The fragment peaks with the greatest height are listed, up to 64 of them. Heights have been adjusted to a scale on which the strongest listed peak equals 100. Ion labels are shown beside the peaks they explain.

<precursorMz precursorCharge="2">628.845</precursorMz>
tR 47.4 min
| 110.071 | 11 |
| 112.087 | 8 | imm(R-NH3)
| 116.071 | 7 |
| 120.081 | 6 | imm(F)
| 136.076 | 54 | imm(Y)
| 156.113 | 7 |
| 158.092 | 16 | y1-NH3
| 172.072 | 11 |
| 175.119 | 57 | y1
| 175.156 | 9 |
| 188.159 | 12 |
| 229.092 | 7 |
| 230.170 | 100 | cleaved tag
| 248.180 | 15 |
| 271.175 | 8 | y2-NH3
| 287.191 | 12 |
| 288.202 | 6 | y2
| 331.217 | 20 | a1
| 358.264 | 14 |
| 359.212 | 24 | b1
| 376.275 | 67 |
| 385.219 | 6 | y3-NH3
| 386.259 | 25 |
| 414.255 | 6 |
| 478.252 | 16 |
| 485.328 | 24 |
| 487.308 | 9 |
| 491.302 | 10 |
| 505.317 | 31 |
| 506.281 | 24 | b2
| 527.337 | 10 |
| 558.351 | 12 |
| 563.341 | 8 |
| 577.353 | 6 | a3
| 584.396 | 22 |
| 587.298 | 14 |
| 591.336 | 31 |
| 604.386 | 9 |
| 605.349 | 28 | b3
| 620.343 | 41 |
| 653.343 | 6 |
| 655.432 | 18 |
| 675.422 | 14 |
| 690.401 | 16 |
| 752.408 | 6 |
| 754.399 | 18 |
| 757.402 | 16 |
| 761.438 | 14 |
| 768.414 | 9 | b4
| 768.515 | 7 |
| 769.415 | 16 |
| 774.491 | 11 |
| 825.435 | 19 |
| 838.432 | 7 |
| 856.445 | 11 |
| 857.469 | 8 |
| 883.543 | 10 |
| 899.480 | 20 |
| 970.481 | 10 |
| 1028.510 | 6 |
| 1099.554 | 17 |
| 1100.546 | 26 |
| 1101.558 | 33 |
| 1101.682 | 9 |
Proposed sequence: [TMT6plex]-EFVYSNLR (very strong, 99%)
Chemical formula: C55[13C]4H90N13[15N]O16
Bonds covered: 6 of 7
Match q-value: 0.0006
Order not shown by the fragments: S5-N6

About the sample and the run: Digestion was done with trypsin.